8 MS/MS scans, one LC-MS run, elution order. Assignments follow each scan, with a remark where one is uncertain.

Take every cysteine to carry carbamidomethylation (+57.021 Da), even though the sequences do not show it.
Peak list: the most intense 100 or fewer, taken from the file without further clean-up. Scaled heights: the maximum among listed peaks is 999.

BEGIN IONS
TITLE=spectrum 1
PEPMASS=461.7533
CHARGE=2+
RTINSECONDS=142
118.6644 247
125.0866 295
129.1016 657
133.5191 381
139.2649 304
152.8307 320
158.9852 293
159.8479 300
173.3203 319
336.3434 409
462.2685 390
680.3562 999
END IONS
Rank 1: KNEEFKK 60% or other 40%
Interpreted peaks:
680.36 y5
129.10 y1-H2O

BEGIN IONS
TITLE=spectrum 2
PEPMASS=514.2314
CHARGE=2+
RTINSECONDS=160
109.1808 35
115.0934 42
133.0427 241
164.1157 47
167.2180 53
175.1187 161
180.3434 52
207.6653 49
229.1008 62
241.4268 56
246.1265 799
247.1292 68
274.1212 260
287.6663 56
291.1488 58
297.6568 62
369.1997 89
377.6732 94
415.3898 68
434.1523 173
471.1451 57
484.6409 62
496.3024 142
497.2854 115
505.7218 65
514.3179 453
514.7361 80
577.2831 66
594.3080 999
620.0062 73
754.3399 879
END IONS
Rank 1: CLCPQGHR 95%
Precursor error: -0.5 ppm
Matched intensity: 72%
Residues whose order the peaks leave open: C1-L2, P4-Q5, G6-H7
Interpreted peaks:
175.12 y1
369.20 y3
594.31 y5
297.66 y5²⁺
754.34 y6
377.67 y6²⁺
274.12 b2
434.15 b3
577.28 y5-NH3
133.04 a1
246.13 a2
505.72 precursor-NH3²⁺
247.13 a2 iso1

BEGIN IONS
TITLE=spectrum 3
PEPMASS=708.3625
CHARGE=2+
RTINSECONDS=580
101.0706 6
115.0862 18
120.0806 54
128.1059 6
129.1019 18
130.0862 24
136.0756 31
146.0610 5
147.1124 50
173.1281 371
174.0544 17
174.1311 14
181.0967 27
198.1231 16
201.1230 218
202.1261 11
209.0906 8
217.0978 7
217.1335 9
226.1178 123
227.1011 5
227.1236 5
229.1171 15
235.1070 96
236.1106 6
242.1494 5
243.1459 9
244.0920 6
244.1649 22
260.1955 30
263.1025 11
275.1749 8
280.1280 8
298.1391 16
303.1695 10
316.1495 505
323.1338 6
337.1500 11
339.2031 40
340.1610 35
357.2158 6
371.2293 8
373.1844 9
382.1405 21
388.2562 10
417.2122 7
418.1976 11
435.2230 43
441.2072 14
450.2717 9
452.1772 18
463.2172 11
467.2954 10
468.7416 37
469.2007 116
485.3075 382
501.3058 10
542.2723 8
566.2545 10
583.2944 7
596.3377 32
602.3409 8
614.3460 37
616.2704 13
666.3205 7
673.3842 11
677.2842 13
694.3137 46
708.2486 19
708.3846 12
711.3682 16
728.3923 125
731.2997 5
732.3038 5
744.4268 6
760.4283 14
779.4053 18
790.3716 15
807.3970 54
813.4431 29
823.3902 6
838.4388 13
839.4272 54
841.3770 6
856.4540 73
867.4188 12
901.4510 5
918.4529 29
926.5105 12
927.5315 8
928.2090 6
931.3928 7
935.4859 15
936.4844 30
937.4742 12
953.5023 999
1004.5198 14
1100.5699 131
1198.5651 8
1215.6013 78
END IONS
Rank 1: SLDFPQNEPQIK 99%
Precursor error: +0.8 ppm
Matched intensity: 86%
Residues whose order the peaks leave open: S1-L2
Interpreted peaks:
147.11 y1
260.20 y2
388.26 y3
485.31 y4
614.35 y5
728.39 y6
856.45 y7
953.50 y8
1100.57 y9
1215.60 y10
201.12 b2
316.15 b3
463.22 b4
129.10 y1-H2O
130.09 y1-NH3
371.23 y3-NH3
467.30 y4-H2O
596.34 y5-H2O
711.37 y6-NH3
838.44 y7-H2O
839.43 y7-NH3
935.49 y8-H2O
936.48 y8-NH3
468.74 y8-NH3²⁺
542.27 y9-NH3²⁺
1198.57 y10-NH3
298.14 b3-H2O
173.13 a2
435.22 a4
198.12 int PQ-CO
209.09 int EP-H2O
226.12 int PQ
227.10 int EP
229.12 int LD
235.11 int DF-CO
242.15 int QI
244.09 int NE
263.10 int DF
339.20 int PQI
340.16 int PQN
373.18 int FPQ
469.20 int PQNE
566.25 int PQNEP
694.31 int PQNEPQ
101.07 Imm-Q
120.08 Imm-F
174.13 a2 iso1
202.13 b2 iso1
227.12 int PQ iso1
236.11 int DF-CO iso1

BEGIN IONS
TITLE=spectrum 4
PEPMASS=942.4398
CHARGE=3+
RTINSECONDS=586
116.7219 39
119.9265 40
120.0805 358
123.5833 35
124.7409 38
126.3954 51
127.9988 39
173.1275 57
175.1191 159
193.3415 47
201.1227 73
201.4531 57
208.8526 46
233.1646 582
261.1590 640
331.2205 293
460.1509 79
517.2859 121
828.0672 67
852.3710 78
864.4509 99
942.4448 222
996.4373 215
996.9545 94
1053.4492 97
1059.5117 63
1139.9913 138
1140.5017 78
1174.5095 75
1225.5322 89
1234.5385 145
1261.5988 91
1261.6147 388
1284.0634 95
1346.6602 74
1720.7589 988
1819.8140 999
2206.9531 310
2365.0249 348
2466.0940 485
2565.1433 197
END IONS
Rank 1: FLVTSATNGDVPCSDTTGIQEDADRR 99%
Precursor error: +1.5 ppm
Matched intensity: 81%
Residues whose order the peaks leave open: F1-L2, S5-A6, G9-D10, P12-D15, G18-D22, A23-D24
Interpreted peaks:
175.12 y1
331.22 y2
517.29 y4
1059.51 y9
1261.61 y11
1720.76 y15
1819.81 y16
996.44 y18²⁺
1053.45 y19²⁺
2206.95 y20
2365.02 y22
2466.09 y23
2565.14 y24
261.16 b2
852.37 y15-NH3²⁺
1174.51 y22-NH3²⁺
233.16 a2
173.13 int VT-CO
201.12 int VT
460.15 int PCSD
120.08 Imm-F

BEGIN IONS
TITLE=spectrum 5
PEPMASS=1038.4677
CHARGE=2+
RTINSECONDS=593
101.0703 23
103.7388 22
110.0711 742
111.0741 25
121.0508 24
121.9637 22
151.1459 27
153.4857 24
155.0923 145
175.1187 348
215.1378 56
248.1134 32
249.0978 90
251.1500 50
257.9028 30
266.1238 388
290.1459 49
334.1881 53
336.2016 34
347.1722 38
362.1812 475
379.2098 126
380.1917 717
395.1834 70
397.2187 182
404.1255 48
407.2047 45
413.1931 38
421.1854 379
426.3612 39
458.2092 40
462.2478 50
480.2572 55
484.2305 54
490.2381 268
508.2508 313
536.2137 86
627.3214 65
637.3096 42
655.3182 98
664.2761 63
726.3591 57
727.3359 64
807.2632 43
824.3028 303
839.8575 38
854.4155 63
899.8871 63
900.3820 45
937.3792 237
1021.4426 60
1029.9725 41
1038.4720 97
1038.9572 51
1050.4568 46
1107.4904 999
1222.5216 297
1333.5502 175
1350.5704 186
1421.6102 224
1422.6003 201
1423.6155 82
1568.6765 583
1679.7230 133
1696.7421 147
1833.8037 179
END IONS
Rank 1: ELHQFAQDGLICQDMDR 99%
Precursor error: +0.4 ppm
Matched intensity: 84%
Residues whose order the peaks leave open: E1-L2
Interpreted peaks:
175.12 y1
290.15 y2
421.19 y3
536.21 y4
664.28 y5
824.30 y6
937.38 y7
1050.46 y8
1107.49 y9
1222.52 y10
1350.57 y11
1421.61 y12
1568.68 y13
1696.74 y14
1833.80 y15
380.19 b3
508.25 b4
655.32 b5
726.36 b6
854.42 b7
1333.55 y11-NH3
1679.72 y14-NH3
362.18 b3-H2O
490.24 b4-H2O
637.31 b5-H2O
215.14 a2
480.26 a4
627.32 a5
1038.47 precursor²⁺
251.15 int LH
266.12 int HQ
347.17 int QFA
379.21 int LHQ
404.13 int CQD
413.19 int HQF
484.23 int HQFA
101.07 Imm-Q
110.07 Imm-H
111.07 Imm-H iso1

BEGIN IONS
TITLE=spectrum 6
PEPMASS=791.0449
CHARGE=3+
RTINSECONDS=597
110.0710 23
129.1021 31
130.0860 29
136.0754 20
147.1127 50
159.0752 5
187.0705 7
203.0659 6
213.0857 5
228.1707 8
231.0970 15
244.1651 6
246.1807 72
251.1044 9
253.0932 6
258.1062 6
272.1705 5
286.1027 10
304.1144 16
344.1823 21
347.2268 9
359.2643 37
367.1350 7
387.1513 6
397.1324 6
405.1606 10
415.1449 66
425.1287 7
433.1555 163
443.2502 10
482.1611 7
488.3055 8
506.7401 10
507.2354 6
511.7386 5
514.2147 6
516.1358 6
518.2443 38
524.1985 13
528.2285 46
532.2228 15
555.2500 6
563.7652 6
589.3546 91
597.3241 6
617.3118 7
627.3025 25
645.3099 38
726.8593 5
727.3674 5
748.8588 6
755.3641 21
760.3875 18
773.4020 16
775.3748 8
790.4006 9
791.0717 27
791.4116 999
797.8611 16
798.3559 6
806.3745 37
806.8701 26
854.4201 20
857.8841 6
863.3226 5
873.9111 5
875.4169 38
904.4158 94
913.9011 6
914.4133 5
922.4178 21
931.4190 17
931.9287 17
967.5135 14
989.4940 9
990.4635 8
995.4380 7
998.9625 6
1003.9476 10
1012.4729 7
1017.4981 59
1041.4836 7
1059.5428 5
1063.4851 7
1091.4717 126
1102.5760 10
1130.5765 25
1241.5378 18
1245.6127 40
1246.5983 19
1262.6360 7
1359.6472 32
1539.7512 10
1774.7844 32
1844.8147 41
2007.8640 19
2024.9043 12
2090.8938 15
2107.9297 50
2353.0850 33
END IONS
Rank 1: GEAVRDFEIIDNHDYSYTVK 99%
Precursor error: +0.0 ppm
Matched intensity: 32%
Residues whose order the peaks leave open: G1-E2, V4-F7
Interpreted peaks:
147.11 y1
246.18 y2
347.23 y3
597.32 y5
760.39 y6
875.42 y7
1012.47 y8
506.74 y8²⁺
563.77 y9²⁺
1241.54 y10
187.07 b2
258.11 b3
775.37 b7
904.42 b8
1017.50 b9
1130.58 b10
1245.61 b11
1359.65 b12
748.86 b13²⁺
806.37 b14²⁺
1774.78 b15
931.42 b16²⁺
2024.90 b17
1063.49 b18²⁺
129.10 y1-H2O
130.09 y1-NH3
228.17 y2-H2O
995.44 y8-NH3
555.25 y9-NH3²⁺
998.96 y16-H2O²⁺
797.86 b14-NH3²⁺
1844.81 b16-NH3
922.42 b16-H2O²⁺
2007.86 b17-NH3
1003.95 b17-H2O²⁺
2107.93 b18-H2O
159.08 a2
251.10 int YS
253.09 int HD
367.14 int DNH
482.16 int DNHD
110.07 Imm-H
136.08 Imm-Y
798.36 b14-NH3²⁺ iso1
806.87 b14²⁺ iso1
931.93 b16²⁺ iso1

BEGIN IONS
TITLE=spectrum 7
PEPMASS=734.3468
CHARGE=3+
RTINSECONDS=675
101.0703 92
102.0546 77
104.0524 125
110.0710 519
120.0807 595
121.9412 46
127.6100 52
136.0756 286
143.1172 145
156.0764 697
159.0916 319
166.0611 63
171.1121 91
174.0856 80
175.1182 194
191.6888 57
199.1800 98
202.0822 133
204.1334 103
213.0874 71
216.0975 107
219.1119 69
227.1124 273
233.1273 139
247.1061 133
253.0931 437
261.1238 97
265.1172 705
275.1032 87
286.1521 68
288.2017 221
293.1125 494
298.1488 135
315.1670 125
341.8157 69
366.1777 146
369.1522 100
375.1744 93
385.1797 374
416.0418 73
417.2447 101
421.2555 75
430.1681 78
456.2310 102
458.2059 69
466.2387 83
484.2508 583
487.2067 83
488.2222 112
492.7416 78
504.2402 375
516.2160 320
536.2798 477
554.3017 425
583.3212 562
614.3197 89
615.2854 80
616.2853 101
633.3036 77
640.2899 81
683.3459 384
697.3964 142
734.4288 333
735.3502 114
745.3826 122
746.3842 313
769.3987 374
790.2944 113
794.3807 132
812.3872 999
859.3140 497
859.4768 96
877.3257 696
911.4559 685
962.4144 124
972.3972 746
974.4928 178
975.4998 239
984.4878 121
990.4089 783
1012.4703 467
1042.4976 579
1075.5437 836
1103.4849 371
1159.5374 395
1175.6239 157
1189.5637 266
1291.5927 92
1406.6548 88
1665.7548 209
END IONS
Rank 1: GIIHDPYSEFMVEEHELR 99%
Precursor error: -3.3 ppm
Matched intensity: 34%
Residues whose order the peaks leave open: G1-I2, I3-H4, P6-E9
Interpreted peaks:
175.12 y1
288.20 y2
417.24 y3
554.30 y4
683.35 y5
812.39 y6
911.46 y7
456.23 y7²⁺
1042.50 y8
1189.56 y9
1665.75 y13
171.11 b2
421.26 b4
536.28 b5
1012.47 b9
1159.54 b10
794.38 y6-H2O
143.12 a2
366.18 int IHD
102.05 Imm-E
104.05 Imm-M
110.07 Imm-H
120.08 Imm-F
136.08 Imm-Y

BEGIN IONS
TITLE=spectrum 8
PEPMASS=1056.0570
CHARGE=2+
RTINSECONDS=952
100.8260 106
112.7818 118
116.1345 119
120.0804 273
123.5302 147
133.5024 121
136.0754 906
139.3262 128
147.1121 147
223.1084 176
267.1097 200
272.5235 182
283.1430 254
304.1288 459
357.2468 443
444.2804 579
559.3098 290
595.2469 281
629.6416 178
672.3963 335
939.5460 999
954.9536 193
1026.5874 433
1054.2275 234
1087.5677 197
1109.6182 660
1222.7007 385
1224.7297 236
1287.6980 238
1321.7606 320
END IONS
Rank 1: ASYFGSIVLM(ox)SPAVIDSPLK 90%
Precursor error: -1.2 ppm
Matched intensity: 70%
Residues whose order the peaks leave open: A1-M10, P12-V14, P18-L19
Interpreted peaks:
147.11 y1
357.25 y3
444.28 y4
559.31 y5
672.40 y6
939.55 y9
1026.59 y10
1109.62 y11-CH4SO
1222.70 y12-CH4SO
1321.76 y13-CH4SO
304.13 b3-H2O
595.25 b6-H2O
120.08 Imm-F
136.08 Imm-Y

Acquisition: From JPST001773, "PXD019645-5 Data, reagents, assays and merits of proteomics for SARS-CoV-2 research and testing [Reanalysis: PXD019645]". Digest: trypsin. Measurements were performed with Orbitrap Fusion Lumos as the instrument.